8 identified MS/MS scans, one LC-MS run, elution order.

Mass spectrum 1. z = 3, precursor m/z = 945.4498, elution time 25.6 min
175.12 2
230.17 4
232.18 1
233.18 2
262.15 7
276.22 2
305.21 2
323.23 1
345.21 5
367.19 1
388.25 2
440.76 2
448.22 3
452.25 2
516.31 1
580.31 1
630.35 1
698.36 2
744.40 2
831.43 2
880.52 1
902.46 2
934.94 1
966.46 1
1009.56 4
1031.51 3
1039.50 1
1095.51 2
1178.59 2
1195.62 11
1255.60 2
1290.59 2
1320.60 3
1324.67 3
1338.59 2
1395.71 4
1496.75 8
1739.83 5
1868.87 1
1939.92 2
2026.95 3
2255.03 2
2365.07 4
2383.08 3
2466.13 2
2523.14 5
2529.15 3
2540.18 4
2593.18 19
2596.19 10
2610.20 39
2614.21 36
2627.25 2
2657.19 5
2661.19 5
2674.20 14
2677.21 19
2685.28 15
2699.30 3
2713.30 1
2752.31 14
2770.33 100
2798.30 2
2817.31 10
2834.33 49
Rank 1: (tmtpro)-M(ox)QNNSAENETAEGEEK(tmtpro)GESR (99%)
Error: -0.2 ppm
Explained intensity: 30%
From protein: Non-muscle caldesmon (Cald1, Q62736)
Species: Rattus norvegicus
Peak assignments: 175.12 y(1), 262.15 y(2), 305.21 tag ion, 440.76 y(5)(2+), 448.22 y(4), 452.25 b(1), 516.31 b(2)-64, 580.31 b(2), 630.35 b(3)-64, 698.36 y(10)(2+), 744.40 b(4)-64, 831.43 b(5)-64, 880.52 y(5), 902.46 b(6)-64, 934.94 y(14)(2+), 966.46 b(6), 1009.56 y(6), 1031.51 b(7)-64, 1095.51 b(7), 1178.59 y(8)-17, 1195.62 y(8), 1324.67 y(9), 1338.59 b(9), 1395.71 y(10), 1496.75 y(11), 1739.83 y(13), 1868.87 y(14), 1939.92 y(15), 2026.95 y(16), 2255.03 y(18), 2365.07 y(19)-18, 2383.08 y(19), 2834.33 prec

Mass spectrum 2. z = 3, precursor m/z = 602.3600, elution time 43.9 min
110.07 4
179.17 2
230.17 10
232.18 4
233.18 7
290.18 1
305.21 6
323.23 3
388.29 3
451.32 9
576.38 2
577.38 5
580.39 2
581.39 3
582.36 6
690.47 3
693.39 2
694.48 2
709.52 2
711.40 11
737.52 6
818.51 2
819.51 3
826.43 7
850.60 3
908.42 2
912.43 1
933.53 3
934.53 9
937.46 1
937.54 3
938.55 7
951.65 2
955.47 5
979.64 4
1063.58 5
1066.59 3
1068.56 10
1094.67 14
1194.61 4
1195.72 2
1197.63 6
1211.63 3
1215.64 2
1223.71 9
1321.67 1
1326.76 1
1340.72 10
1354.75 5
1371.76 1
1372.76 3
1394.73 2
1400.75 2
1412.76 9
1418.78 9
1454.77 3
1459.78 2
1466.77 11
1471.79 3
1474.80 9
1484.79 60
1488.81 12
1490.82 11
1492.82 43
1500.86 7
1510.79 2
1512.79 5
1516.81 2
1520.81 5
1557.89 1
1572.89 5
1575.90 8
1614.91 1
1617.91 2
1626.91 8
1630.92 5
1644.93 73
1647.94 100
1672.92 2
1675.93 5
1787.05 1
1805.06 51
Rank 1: (tmtpro)-K(tmtpro)LEDEMK(tmtpro) (90%)
Error: -0.2 ppm
Explained intensity: 23%
From protein: Kinase D-interacting substrate of 220 kDa (Kidins220, Q9EQG6)
Species: Rattus norvegicus
Peak assignments: 305.21 tag ion, 451.32 y(1), 582.36 y(2), 693.39 y(3)-18, 709.52 a(1), 711.40 y(3), 737.52 b(1), 826.43 y(4), 850.60 b(2), 937.46 y(5)-18, 951.65 a(3), 955.47 y(5), 979.64 b(3), 1068.56 y(6), 1094.67 b(4), 1195.72 a(5), 1223.71 b(5), 1326.76 a(6), 1354.75 b(6), 1805.06 prec

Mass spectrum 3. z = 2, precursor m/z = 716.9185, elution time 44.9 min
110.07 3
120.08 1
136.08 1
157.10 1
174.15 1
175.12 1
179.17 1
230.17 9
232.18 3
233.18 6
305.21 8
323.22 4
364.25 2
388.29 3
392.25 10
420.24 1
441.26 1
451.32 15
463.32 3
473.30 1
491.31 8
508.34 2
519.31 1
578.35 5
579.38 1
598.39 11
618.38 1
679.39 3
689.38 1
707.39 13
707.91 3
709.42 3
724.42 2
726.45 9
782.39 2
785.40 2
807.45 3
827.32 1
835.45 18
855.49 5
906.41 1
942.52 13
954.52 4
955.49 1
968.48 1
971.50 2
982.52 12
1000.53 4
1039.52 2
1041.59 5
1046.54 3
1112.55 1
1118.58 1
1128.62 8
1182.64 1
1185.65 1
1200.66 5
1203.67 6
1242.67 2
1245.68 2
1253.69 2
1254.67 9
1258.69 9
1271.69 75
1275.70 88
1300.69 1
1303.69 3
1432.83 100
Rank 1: (tmtpro)-SVSEQFK(tmtpro) (99%)
Error: +0.4 ppm
Explained intensity: 48%
From protein: ATPase Get3 (Get3, G3V9T7)
Species: Rattus norvegicus
Peak assignments: 120.08 imm F, 305.21 tag ion, 364.25 a(1), 392.25 b(1), 451.32 y(1), 463.32 a(2), 473.30 b(2)-18, 491.31 b(2), 578.35 b(3), 598.39 y(2), 679.39 a(4), 689.38 b(4)-18, 707.39 b(4), 707.91 prec-18(2+), 709.42 y(3)-17, 726.45 y(3), 807.45 a(5), 835.45 b(5), 855.49 y(4), 942.52 y(5), 954.52 a(6), 982.52 b(6), 1041.59 y(6), 1432.83 prec

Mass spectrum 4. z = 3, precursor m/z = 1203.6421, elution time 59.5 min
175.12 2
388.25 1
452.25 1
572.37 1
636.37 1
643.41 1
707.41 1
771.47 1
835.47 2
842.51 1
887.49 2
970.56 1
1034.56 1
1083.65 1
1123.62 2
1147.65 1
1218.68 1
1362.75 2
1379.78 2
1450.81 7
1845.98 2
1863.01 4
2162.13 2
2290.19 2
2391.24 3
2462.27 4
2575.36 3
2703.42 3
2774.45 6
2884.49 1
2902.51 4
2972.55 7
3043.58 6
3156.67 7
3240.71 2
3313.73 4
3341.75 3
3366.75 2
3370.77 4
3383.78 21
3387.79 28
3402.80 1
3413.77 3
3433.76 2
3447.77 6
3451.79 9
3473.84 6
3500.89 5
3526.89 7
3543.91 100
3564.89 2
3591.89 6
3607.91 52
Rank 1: (tmtpro)-M(ox)LAAQAQLATQGGGQPSVEAPAAPRPTATQLTR (90%)
Error: -0.6 ppm
Explained intensity: 21%
From protein: Mitochondrial glutamate carrier 1 (Slc25a22, A0A0G2K5L2)
Species: Rattus norvegicus
Peak assignments: 175.12 y(1), 452.25 b(1), 572.37 b(3)-64, 636.37 b(3), 643.41 b(4)-64, 707.41 b(4), 771.47 b(5)-64, 835.47 b(5), 842.51 b(6)-64, 887.49 y(8), 970.56 b(7)-64, 1034.56 b(7), 1083.65 b(8)-64, 1123.62 y(10)-17, 1147.65 b(8), 1218.68 b(9), 1362.75 y(13)-17, 1379.78 y(13), 1450.81 y(14), 1845.98 y(18)-17, 1863.01 y(18), 2162.13 y(22), 2290.19 y(23), 2391.24 y(24), 2462.27 y(25), 2575.36 y(26), 2703.42 y(27), 2774.45 y(28), 2884.49 y(29)-18, 2902.51 y(29), 3156.67 b(30)-64

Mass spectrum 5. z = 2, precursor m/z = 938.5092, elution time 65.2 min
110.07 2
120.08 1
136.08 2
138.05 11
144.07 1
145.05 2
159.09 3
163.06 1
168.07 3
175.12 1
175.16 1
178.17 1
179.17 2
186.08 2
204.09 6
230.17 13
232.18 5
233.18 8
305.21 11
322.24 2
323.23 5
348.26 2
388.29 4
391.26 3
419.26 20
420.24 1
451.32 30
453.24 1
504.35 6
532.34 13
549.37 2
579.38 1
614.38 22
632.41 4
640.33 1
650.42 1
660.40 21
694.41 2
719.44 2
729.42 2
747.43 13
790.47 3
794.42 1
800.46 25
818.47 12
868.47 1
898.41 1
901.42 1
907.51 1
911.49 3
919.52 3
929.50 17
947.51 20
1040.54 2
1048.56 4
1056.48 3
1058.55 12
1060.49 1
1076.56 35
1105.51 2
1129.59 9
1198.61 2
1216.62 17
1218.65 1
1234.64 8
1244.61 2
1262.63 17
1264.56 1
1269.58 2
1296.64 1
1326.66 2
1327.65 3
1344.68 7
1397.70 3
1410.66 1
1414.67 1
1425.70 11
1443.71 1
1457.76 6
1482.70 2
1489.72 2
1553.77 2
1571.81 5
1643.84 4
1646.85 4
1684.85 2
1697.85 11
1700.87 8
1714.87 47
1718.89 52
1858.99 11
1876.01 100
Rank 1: (tmtpro)-NLQSAEEWYK(tmtpro) (99%)
Error: +0.8 ppm
Explained intensity: 65%
From protein: Alpha-internexin (Ina, P23565)
Species: Rattus norvegicus
Peak assignments: 136.08 imm Y, 159.09 imm W, 305.21 tag ion, 391.26 a(1), 419.26 b(1), 451.32 y(1), 504.35 a(2), 532.34 b(2), 614.38 y(2), 632.41 a(3), 660.40 b(3), 719.44 a(4), 729.42 b(4)-18, 747.43 b(4), 790.47 a(5), 800.46 y(3), 818.47 b(5), 911.49 y(4)-18, 919.52 a(6), 929.50 y(4), 947.51 b(6), 1040.54 y(5)-18, 1048.56 a(7), 1058.55 y(5), 1076.56 b(7), 1129.59 y(6), 1198.61 y(7)-18, 1216.62 y(7), 1234.64 a(8), 1244.61 b(8)-18, 1262.63 b(8), 1326.66 y(8)-18, 1327.65 y(8)-17, 1344.68 y(8), 1397.70 a(9), 1425.70 b(9), 1457.76 y(9), 1876.01 prec

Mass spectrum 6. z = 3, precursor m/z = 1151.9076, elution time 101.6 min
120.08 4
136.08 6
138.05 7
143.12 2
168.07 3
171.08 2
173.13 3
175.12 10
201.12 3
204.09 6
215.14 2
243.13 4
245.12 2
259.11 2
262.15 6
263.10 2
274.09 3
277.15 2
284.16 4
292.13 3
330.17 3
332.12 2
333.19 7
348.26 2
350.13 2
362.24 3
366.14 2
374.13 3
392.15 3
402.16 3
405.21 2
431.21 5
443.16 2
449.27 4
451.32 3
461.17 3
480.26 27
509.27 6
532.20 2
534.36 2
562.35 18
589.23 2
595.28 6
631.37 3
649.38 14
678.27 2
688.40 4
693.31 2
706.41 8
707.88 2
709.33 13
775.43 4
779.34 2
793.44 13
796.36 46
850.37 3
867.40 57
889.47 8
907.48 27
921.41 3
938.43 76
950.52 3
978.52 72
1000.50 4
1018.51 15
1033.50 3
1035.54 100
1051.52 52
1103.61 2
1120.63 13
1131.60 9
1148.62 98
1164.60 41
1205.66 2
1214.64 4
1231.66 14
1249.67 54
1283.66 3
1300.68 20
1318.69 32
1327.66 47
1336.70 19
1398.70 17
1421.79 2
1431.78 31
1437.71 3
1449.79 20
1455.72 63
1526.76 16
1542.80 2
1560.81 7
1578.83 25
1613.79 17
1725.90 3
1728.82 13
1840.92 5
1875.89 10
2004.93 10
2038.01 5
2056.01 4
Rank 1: (tmtpro)-GSLSGSNAGITSIEFDSAGAYLLAASNDFASR (99%)
Error: -0.3 ppm
Explained intensity: 93%
From protein: Autophagy-related protein 16-1 (Atg16l1, A0A0G2K9U6)
Species: Rattus norvegicus
Peak assignments: 120.08 imm F, 136.08 imm Y, 173.13 internal SL-28, 175.12 y(1), 201.12 internal SL, 215.14 internal IT, 243.13 internal IE, 245.12 y(2)-17, 262.15 y(2), 263.10 internal FD, 277.15 internal YL, 292.13 internal GAY, 330.17 internal SIE, 332.12 internal FDS-18, 333.19 y(3), 350.13 internal FDS, 362.24 b(1), 374.13 internal EFD-18, 392.15 internal EFD, 405.21 internal GAYL, 431.21 internal TSIE, 449.27 b(2), 480.26 y(4), 534.36 a(3), 562.35 b(3), 595.28 y(5), 631.37 b(4)-18, 649.38 b(4), 688.40 b(5)-18, 706.41 b(5), 709.33 y(6), 775.43 b(6)-18, 779.34 y(7)-17, 793.44 b(6), 796.36 y(7), 850.37 y(8)-17, 867.40 y(8), 889.47 b(7)-18, 907.48 b(7), 921.41 y(9)-17, 938.43 y(9), 950.52 a(8), 978.52 b(8), 1018.51 b(9)-17, 1033.50 y(10)-18, 1035.54 b(9), 1051.52 y(10), 1120.63 a(10), 1131.60 b(10)-17, 1148.62 b(10), 1164.60 y(11), 1231.66 b(11)-18, 1249.67 b(11), 1318.69 b(12)-18, 1327.66 y(12), 1336.70 b(12), 1398.70 y(13), 1421.79 a(13), 1431.78 b(13)-18, 1437.71 y(14)-18, 1449.79 b(13), 1455.72 y(14), 1526.76 y(15), 1560.81 b(14)-18, 1578.83 b(14), 1613.79 y(16), 1725.90 b(15), 1728.82 y(17), 1840.92 b(16), 1875.89 y(18), 2004.93 y(19), 2038.01 b(19)-18, 2056.01 b(19)

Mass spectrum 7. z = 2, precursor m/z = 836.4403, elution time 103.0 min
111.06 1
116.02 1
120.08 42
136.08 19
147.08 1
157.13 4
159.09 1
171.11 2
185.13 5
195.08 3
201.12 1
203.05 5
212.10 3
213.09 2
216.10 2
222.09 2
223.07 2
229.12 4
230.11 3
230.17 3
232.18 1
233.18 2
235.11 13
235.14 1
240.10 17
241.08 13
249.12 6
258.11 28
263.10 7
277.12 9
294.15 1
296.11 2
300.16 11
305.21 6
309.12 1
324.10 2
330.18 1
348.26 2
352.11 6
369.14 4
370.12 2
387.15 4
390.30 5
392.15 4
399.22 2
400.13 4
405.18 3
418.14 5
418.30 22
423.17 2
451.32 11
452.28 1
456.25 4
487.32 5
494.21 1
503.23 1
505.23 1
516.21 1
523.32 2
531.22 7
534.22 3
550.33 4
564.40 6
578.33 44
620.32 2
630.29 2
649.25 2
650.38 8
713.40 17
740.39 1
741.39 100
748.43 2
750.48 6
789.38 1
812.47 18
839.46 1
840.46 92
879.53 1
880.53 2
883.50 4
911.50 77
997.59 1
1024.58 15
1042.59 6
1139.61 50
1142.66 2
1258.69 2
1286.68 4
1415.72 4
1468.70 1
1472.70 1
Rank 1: (ac)-C(cam)TNIVYEWLK(tmtpro) (90%)
Error: -0.1 ppm
Explained intensity: 12%
From protein: Sterile alpha motif domain-containing protein 5 (Samd5, A0A8I6ABZ6)
Species: Rattus norvegicus
Peak assignments: 136.08 imm Y, 159.09 imm W, 203.05 b(1), 305.21 tag ion, 400.13 b(3)-18, 418.14 b(3), 451.32 y(1), 503.23 a(4), 531.22 b(4), 564.40 y(2), 630.29 b(5), 750.48 y(3), 879.53 y(4), 1024.58 y(5)-18, 1042.59 y(5)

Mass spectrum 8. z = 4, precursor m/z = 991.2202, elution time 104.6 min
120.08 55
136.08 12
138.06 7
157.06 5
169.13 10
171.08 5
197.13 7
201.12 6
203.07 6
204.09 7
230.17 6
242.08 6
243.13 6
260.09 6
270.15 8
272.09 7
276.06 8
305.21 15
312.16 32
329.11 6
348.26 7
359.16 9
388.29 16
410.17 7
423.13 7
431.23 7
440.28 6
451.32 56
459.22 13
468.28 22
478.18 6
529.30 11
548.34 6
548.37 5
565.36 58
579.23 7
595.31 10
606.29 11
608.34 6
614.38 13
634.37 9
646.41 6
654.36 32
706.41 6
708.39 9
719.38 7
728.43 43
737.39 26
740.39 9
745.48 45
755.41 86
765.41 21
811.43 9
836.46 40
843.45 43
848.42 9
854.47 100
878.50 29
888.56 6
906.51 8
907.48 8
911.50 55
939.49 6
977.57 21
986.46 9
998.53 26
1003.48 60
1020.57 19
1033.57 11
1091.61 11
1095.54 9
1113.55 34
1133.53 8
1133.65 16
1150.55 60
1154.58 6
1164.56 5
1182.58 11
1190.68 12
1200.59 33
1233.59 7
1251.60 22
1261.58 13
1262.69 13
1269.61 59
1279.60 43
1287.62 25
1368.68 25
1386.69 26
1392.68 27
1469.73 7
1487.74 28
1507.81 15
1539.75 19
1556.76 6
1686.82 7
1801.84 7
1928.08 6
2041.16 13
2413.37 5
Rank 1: (tmtpro)-YWTVGSDSSVTSSSDTPVDFFLEFC(cam)DYNK(tmtpro) (99%)
Error: -0.5 ppm
Explained intensity: 73%
Peak assignments: 120.08 imm F, 136.08 imm Y, 169.13 internal PV-28, 197.13 internal PV, 201.12 internal TV, 203.07 internal SD, 242.08 internal GSD-18, 243.13 internal LE, 260.09 internal GSD, 276.06 internal C(cam)D, 305.21 tag ion, 312.16 internal PVD, 359.16 internal VGSD, 410.17 internal DFF, 423.13 internal FC(cam)D, 440.28 a(1), 451.32 y(1), 459.22 internal PVDF, 468.28 b(1), 548.34 y(2)-17, 565.36 y(2), 606.29 internal PVDFF, 654.36 b(2), 719.38 internal PVDFFL, 728.43 y(3), 737.39 b(3)-18, 755.41 b(3), 836.46 b(4)-18, 843.45 y(4), 854.47 b(4), 911.50 b(5), 986.46 y(5)-17, 998.53 b(6), 1003.48 y(5), 1095.54 b(7)-18, 1113.55 b(7), 1133.53 y(6)-17, 1150.55 y(6), 1182.58 b(8)-18, 1200.59 b(8), 1261.58 y(7)-18, 1269.61 b(9)-18, 1279.60 y(7), 1287.62 b(9), 1368.68 b(10)-18, 1386.69 b(10), 1392.68 y(8), 1469.73 b(11)-18, 1487.74 b(11), 1539.75 y(9), 1556.76 b(12)-18, 1686.82 y(10), 1801.84 y(11)

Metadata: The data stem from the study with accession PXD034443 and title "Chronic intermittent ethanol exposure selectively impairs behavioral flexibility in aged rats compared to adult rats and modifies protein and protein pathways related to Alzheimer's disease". The sample derives from Rattus norvegicus. Conditions of this sample: material: hippocampus; time: aged (70 weeks old at start); tmt mix: ethanol gavage and water gavage rats; fraction: 3. Proteolysis: trypsin. The experiment used Q Exactive HF as its mass spectrometer.